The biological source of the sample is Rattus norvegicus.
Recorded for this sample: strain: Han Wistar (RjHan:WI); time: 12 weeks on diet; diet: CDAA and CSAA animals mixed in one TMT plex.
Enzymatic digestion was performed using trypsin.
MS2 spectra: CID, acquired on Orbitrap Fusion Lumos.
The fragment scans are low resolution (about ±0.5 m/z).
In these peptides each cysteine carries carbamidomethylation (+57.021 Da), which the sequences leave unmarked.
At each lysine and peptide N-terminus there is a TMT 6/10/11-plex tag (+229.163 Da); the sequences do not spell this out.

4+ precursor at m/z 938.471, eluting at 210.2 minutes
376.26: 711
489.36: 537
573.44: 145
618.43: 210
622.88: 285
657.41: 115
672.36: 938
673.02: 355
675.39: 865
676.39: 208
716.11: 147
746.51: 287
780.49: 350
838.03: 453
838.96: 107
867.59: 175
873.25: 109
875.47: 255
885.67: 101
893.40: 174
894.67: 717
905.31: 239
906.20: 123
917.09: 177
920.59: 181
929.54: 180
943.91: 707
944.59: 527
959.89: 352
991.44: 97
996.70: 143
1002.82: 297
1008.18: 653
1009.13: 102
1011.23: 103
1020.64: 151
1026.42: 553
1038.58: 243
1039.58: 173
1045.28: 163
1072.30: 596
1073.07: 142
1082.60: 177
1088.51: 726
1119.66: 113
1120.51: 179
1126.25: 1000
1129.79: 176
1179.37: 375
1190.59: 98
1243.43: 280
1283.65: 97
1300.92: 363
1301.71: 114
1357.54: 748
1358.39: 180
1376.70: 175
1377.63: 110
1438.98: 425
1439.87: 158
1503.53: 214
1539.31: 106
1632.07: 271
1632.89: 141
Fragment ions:
376.26 → y1 +K
489.36 → y2 +L
618.43 → y3 +E
675.39 → y4 +G
746.51 → y5 +A
875.47 → y6 +E
1038.58 → y7 +Y
672.36 → b4
573.44 → b8++
622.88 → b9++ +V
716.11 → b11++ +VS
780.49 → b12++ +E
838.03 → b13++ +D
894.67 → b14++ +L
943.91 → b15++ +V
1008.18 → b16++ +Q
1072.30 → b17++ +Q
1129.79 → b18++ +D
1179.37 → b19++ +V
1243.43 → b20++ +Q
1300.92 → b21++ +D
1357.54 → b22++ +L
1438.98 → b23++ +Y
1503.53 → b24++ +E
1632.07 → b27++ +AGE
657.41 → y4-H2O
1020.64 → y7-H2O
1376.70 → y10-H2O
1120.51 → b18-H2O++
676.39 → y4 13C
1039.58 → y7 13C
1377.63 → y10-H2O 13C
Top candidate: QGTRENDDVVSEDLVQQDVQDLYEAGELK
Chance of being right: 99%
Next best: none
PTMs: only the fixed ones; Chemical formula: C153[13C]8H258N40[15N]2O60; Calculated mass: 3749.8638 Da; Explained intensity: 62%; Cleavages seen: 21 of 28; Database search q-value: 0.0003; Precursor neutral mass: 3749.855 Da